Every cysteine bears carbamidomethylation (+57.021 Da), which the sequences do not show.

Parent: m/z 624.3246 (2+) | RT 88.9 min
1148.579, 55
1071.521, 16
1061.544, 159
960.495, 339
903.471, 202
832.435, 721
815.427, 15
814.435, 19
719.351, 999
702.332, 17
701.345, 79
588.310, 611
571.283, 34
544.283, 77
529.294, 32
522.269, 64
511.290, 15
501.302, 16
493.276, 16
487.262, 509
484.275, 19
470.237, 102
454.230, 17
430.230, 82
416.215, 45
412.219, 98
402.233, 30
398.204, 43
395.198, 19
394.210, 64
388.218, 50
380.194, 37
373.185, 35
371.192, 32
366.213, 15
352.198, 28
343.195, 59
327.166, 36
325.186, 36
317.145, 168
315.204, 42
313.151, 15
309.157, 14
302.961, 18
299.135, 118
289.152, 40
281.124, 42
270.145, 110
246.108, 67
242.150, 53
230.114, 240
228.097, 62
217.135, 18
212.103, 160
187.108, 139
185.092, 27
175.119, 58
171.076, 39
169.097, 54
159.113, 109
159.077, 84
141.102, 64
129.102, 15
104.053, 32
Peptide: VSTGALMTPNTR [firm]
PTMs: none
Chemical formula: C51H90N16O18S
Error: +0.5 ppm
Cleavages seen: 9 of 11
Fragment annotation:
imm. M: 104.053
internal TG: 159.077
a2: 159.113
b2-18: 169.097
y1: 175.119
b2: 187.108
internal PN: 212.103
internal STG-18: 228.097
internal TGA: 230.114
internal GAL: 242.150
internal STG: 246.108
b3-18: 270.145
internal TPN: 313.151
internal STGA: 317.145
b4-18: 327.166
internal TGAL: 343.195
y3-17: 373.185
a5: 388.218
b5-18: 398.204
b5: 416.215
y4-17: 470.237
y4: 487.262
a6: 501.302
b6-18: 511.290
y10-18^2: 522.269
b6: 529.294
y5-17: 571.283
y5: 588.310
y6-18: 701.345
y6: 719.351
y7: 832.435
y8: 903.471
y9: 960.495
y10: 1061.544
y11: 1148.579

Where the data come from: Species sampled: Homo sapiens. Sample details: material: high-grade serous ovarian tumour tissue; clinical group: high-grade serous ovarian cancer. Digestion enzyme: trypsin. MS/MS fragmentation: HCD.